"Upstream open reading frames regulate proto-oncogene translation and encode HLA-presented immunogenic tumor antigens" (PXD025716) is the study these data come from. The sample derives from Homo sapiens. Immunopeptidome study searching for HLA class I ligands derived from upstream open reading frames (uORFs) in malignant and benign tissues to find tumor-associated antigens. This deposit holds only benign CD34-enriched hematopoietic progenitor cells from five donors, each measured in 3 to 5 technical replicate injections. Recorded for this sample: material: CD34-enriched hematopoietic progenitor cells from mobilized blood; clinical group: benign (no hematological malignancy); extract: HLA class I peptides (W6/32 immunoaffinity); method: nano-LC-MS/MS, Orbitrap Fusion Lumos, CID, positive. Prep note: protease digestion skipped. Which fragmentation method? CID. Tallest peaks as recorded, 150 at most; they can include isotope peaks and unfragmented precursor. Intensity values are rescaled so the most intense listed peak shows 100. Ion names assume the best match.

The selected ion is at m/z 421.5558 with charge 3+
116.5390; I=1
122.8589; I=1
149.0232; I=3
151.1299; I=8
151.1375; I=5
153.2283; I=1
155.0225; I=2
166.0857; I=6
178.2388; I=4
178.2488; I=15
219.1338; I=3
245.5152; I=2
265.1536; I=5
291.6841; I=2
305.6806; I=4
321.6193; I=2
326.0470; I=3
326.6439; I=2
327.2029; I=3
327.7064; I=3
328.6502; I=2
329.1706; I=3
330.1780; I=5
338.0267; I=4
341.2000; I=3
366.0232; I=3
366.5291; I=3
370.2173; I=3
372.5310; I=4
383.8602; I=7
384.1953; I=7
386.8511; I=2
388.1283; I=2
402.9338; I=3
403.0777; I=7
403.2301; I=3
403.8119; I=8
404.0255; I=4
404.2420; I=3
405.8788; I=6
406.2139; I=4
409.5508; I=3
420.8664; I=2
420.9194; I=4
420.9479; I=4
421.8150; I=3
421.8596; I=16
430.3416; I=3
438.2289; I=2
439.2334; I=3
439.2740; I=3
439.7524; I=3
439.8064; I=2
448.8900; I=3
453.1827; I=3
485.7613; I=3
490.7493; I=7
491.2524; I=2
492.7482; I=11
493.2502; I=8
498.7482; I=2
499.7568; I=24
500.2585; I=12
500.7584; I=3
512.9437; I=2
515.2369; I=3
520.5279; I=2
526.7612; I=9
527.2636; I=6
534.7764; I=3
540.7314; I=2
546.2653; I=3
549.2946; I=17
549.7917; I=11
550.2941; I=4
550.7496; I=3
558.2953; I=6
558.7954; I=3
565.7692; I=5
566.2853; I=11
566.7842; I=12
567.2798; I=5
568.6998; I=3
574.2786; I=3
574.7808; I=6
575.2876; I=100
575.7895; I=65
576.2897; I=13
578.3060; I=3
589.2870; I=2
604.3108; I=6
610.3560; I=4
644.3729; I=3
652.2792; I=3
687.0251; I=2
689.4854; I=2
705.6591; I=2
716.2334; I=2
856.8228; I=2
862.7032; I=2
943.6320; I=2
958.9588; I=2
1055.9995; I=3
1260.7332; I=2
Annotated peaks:
y1 166.0857
y2 265.1536
b5++ 330.1780
y9+++ 383.8602
y9+++ isotope 384.1953
b8-H2O++ 490.7493
b8-H2O++ isotope 491.2524
b8++ 499.7568
b8++ isotope 500.2585
b8++ 2nd isotope 500.7584
y8++ 526.7612
y8++ isotope 527.2636
int PRYE 546.2653
b9++ 549.2946
b9++ isotope 549.7917
b9++ 2nd isotope 550.2941
y9-H2O++ 566.2853
y9-NH3++ 566.7842
y9++ 575.2876
y9++ isotope 575.7895
y9++ 2nd isotope 576.2897
y5 604.3108
Ranking:
1) LPRYETTHVF - 0.99
PTMs: none
Elemental formula: C59H87N15O16
Calculated monoisotopic mass: 1261.6455 Da
Mass error: +0.0 ppm
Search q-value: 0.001
Taxon: Homo sapiens
Measured neutral mass: 1261.646 Da
Order not shown by the fragments: R3-E5, T6-H8